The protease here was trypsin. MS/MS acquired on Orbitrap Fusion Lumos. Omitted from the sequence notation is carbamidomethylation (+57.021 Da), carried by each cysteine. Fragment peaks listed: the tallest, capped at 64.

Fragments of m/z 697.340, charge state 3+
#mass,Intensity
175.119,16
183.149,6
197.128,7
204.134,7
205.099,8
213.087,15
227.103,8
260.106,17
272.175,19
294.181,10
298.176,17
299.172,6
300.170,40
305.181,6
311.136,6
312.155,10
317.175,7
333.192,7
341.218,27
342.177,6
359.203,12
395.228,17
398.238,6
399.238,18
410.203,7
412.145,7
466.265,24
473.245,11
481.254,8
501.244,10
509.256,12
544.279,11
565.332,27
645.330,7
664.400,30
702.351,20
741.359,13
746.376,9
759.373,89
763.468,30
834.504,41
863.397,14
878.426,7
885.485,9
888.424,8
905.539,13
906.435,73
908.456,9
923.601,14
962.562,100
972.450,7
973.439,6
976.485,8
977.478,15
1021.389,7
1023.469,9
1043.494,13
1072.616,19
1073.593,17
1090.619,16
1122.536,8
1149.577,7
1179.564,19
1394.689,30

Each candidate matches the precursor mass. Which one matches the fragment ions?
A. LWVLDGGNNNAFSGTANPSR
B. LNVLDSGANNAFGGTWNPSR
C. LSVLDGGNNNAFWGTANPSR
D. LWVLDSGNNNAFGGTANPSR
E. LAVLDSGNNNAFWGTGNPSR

D.

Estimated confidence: confident, 99%
Labelled peaks: 759.373: y(8); 906.435: y(9); 300.170: b(2); 702.351: y(7); 272.175: a(2); 399.238: b(3); 175.119: y(1); 977.478: y(10); 741.359: y(8)-H2O; 359.203: y(3); 473.245: y(4); 544.279: y(5); 888.424: y(9)-H2O; 645.330: y(6); 342.177: y(3)-NH3
Probable second peptide in the scan: GDMQGAAVVVATFK, charge 2, m/z 697.36; its peaks: 294.181: y(2); 395.228: y(3); 466.265: y(4); 565.332: y(5); 664.400: y(6); 763.468: y(7); 834.504: y(8); 905.539: y(9); 962.562: y(10); 1090.619: y(11)